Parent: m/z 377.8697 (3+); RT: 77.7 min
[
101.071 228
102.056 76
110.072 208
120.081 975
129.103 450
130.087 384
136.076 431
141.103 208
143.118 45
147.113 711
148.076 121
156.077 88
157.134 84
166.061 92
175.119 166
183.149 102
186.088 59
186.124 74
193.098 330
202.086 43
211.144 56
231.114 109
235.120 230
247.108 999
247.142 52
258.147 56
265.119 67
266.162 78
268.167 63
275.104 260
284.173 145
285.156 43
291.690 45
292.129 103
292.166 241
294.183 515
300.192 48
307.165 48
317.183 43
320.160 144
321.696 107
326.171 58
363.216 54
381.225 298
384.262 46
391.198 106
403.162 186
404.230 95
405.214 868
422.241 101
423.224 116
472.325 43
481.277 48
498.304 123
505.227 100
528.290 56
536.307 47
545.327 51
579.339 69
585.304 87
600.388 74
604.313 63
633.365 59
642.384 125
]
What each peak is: [(110.072, "Imm-H"), (120.081, "Imm-F"), (129.103, "y1-18"), (130.087, "y1-17"), (136.076, "Imm-Y"), (147.113, "y1"), (193.098, "a1"), (266.162, "y2-18"), (284.173, "y2"), (285.156, "int(VAN)"), (292.166, "a2"), (320.160, "b2"), (363.216, "y3-18"), (381.225, "y3"), (391.198, "b3"), (528.290, "y4"), (604.313, "b5")]
Possible identities: {"(cam)-YVANVFPHK": "favoured"}
Observed mass: 1130.587 Da

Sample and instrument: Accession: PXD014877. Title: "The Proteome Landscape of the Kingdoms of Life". Sample details: organism: Gallus gallus; fraction: high-pH fraction 7. For digestion, trypsin was used. Precursors were fragmented using HCD; instrument: Q Exactive.